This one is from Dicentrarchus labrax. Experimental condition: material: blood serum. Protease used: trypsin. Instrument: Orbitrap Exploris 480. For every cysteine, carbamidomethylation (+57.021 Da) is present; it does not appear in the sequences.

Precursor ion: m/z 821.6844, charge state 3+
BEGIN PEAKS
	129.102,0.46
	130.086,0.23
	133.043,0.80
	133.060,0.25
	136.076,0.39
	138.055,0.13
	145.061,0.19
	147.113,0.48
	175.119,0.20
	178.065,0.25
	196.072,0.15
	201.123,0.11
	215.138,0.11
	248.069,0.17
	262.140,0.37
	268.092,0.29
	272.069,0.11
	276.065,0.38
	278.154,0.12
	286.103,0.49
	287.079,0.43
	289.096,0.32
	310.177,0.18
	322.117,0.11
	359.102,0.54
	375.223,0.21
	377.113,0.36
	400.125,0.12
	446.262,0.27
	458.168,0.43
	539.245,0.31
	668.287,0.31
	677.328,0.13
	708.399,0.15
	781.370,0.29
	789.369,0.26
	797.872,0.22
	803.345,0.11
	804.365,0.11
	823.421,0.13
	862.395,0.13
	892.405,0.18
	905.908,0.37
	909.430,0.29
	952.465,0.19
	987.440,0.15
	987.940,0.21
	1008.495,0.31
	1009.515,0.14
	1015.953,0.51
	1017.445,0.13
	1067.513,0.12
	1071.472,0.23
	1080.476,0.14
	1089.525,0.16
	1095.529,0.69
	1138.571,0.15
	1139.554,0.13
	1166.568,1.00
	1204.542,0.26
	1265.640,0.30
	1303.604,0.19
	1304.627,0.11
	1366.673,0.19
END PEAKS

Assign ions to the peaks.
m/z 133.043: imm. C(cam)
m/z 1015.953: y17++
m/z 147.113: y1
m/z 129.102: y1-H2O
m/z 287.079: b3-H2O
m/z 136.076: imm. Y
m/z 262.140: y2
m/z 905.908: y15++
m/z 446.262: y4
m/z 789.369: y13-NH3++
m/z 1204.542: y10
m/z 130.086: y1-NH3
m/z 1071.472: y18-NH3++
m/z 797.872: y13++
m/z 987.940: y16++ isotope
m/z 375.223: y3
m/z 1303.604: y11
m/z 952.465: y8
m/z 145.061: b2
m/z 1089.525: y9
m/z 987.440: y16++
m/z 708.399: y6
m/z 862.395: y14++
m/z 823.421: y7

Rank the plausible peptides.
GSCQGYSEYQVDHEDYVALDK
Probability: 0.99

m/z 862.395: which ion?
The ion at m/z 862.395 is y14++, corresponding to the last 14 residues (EYQVDHEDYVALDK), charge 2+.